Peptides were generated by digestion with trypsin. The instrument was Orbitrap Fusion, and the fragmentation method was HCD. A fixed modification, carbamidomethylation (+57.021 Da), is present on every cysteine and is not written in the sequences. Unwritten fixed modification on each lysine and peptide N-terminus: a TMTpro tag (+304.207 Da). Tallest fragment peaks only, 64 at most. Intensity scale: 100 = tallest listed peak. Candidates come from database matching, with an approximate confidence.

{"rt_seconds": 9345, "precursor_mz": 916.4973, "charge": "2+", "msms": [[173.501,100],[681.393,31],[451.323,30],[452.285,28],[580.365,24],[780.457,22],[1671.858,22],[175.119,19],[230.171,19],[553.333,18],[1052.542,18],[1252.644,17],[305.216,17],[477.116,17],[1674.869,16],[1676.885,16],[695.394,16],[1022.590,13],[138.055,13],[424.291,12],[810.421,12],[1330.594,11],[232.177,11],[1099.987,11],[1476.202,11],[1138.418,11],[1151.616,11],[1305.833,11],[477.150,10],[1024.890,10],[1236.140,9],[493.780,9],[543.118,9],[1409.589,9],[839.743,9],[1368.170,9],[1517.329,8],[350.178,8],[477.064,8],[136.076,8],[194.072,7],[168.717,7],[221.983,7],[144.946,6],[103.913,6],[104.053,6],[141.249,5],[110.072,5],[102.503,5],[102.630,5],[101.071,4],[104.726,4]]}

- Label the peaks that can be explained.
  m/z 451.323: y1 +K
m/z 580.365: y2 +E
m/z 695.394: y3 +D
m/z 810.421: y4 +D
m/z 1052.542: y6 +LE
m/z 1151.616: y7 +V
m/z 452.285: b1 +F
m/z 553.333: b2 +T
m/z 681.393: b3 +Q
m/z 780.457: b4 +V
m/z 1022.590: b6 +LE
m/z 1252.644: b8 +DD
m/z 424.291: a1
m/z 101.071: immonium Q
m/z 305.216: tag ion

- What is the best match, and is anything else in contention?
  {"FTQVLEDDEK": "99%"}

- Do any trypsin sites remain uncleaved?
  It has none.

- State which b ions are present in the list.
  b1, b2, b3, b4, b6 and b8.

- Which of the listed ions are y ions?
  y1, y2, y3, y4, y6 and y7.

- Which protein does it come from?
  Sister chromatid cohesion protein PDS5 homolog B (Pds5b, Q4VA53), residues 549 to 558.